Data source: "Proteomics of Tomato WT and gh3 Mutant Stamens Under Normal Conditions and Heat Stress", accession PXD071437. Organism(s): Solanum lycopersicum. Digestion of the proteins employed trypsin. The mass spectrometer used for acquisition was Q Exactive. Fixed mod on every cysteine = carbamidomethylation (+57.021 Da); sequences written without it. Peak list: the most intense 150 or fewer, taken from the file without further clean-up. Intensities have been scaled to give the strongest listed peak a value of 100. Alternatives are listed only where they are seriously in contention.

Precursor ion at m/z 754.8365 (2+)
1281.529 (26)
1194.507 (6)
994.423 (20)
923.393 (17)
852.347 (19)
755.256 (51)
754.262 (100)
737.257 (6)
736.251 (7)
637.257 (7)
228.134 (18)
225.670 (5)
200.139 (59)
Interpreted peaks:
- y6, 637.257
- y8 +NT, 852.347
- y9 +A, 923.393
- y10 +A, 994.423
- y12 +AE, 1194.507
- y13 +S, 1281.529
- b2 +NI, 228.134
- a2, 200.139
Top candidate: NISAEAANTGCSGEK [good]
PTMs: only the fixed ones
Monoisotopic mass: 1507.6573 Da
Precursor mass error: +0.8 ppm
Matched intensity: 51%
Species: Solanum lycopersicum
Neutral mass: 1507.658 Da